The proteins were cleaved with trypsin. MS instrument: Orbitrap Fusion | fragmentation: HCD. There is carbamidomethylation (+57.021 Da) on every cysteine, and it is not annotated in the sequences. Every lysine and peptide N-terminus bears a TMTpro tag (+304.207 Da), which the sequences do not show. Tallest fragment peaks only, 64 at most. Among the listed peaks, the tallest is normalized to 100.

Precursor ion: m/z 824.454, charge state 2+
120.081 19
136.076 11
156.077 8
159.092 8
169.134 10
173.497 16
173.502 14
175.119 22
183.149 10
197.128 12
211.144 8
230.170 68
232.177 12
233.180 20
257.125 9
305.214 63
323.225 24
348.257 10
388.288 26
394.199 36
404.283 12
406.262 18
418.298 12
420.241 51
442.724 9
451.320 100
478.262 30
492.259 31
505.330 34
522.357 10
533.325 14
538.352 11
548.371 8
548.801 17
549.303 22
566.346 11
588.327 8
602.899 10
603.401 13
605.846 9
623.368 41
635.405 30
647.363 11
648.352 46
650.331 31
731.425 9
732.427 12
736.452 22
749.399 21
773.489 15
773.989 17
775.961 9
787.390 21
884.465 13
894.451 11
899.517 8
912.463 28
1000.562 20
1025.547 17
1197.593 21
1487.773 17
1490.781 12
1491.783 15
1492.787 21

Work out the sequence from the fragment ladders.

The 2+ precursor ion, m/z 824.454, has neutral mass 1646.893 Da.

y ladder (C-terminus first), start = water + proton (19.018):
y1 451.320: +432.302 = K(+304.21)
y2 566.346: +115.026 = D
y3 623.368: +57.022 = G
y4 736.452: +113.084 = L/I
y5 899.517: +163.065 = Y
y6 1000.562: +101.045 = T
Last y ion to whole peptide (MH+): 647.34 = a gap (residues unknown)

b series read N-terminus first; origin at a proton (1.007):
b1 420.241: +419.234 = D with the terminal +304.21
b2 533.325: +113.084 = L/I
b3 648.352: +115.027 = D
b4 749.399: +101.047 = T
b5 912.463: +163.064 = Y
b6 1025.547: +113.084 = L/I
b8 1197.593: +172.046 = a gap that may be D + G (this step gives no order)
End of the b ladder to MH+ - H2O: 432.30 = K(+304.21)

Matched to DLDTYLGDK, 1646.901 Da calc. Note that the steps do not separate L from I.

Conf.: almost certain
Annotated peaks:
immonium Y 136.076
whole tag 305.214
b1 420.241
y1 451.320
a2 505.330
b2 533.325
y2 566.346
y3 623.368
b3 648.352
y4 736.452
b4 749.399
a5 884.465
b5-H2O 894.451
y5 899.517
b5 912.463
y6 1000.562
b6 1025.547
b8 1197.593